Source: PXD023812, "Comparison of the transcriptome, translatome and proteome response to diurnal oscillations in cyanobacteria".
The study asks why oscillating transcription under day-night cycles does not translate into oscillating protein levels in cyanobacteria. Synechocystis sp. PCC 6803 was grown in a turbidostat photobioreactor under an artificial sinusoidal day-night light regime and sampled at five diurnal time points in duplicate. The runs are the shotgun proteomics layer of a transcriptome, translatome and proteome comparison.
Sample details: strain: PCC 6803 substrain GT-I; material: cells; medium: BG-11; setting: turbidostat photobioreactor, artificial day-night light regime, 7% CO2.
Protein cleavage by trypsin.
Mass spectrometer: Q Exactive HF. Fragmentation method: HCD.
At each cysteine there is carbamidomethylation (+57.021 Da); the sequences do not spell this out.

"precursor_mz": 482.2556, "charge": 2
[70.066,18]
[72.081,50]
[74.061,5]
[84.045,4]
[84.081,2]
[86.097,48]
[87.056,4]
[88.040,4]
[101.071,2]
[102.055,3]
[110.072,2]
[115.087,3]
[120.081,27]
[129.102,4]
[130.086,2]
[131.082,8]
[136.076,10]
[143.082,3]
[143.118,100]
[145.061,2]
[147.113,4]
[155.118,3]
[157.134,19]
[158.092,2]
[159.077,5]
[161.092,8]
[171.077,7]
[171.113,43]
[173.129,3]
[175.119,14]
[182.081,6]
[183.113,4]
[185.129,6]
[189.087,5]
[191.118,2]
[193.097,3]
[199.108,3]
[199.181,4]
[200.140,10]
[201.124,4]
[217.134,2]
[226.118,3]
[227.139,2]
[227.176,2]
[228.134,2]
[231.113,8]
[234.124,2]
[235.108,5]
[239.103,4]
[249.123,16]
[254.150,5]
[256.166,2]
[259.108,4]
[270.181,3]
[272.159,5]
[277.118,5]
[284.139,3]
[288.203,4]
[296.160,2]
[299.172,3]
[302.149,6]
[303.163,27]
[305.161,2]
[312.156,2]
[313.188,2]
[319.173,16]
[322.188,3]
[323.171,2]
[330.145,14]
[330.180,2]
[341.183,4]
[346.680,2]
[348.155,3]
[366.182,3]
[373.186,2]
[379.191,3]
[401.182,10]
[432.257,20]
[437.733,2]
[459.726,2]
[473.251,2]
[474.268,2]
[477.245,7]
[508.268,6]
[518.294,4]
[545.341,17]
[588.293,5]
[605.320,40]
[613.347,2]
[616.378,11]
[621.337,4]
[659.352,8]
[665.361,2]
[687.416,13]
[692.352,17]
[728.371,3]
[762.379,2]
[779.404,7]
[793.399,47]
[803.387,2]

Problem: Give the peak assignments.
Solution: 70.066: Imm-P, 72.081: Imm-V, 74.061: Imm-T, 120.081: Imm-F, 143.118: a2, 158.092: y1-NH3, 161.092: TS-CO internal, 171.077: TS-H2O internal, 171.113: b2, 173.129: VT-CO internal, 175.119: y1, 183.113: VT-H2O internal, 189.087: TS internal, 201.124: VT internal, 254.150: b3-H2O, 272.159: b3, 284.139: PW internal, 303.163: y4^2, 305.161: y2-NH3, 322.188: y2, 341.183: b4-H2O, 346.680: y5^2, 437.733: y7-H2O^2, 473.251: precursor-H2O^2, 508.268: y3, 588.293: y4-NH3, 605.320: y4, 692.352: y5, 793.399: y6

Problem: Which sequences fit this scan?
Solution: AVTSPWFR
Confidence: 99%

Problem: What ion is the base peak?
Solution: m/z: 143.118 | Ion: a2 | Description: the first 2 residues (AV), charge 1+, minus CO

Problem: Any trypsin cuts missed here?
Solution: No, none.

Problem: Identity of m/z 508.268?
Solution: m/z: 508.268 | Ion: y3 | Description: the last 3 residues (WFR), charge 1+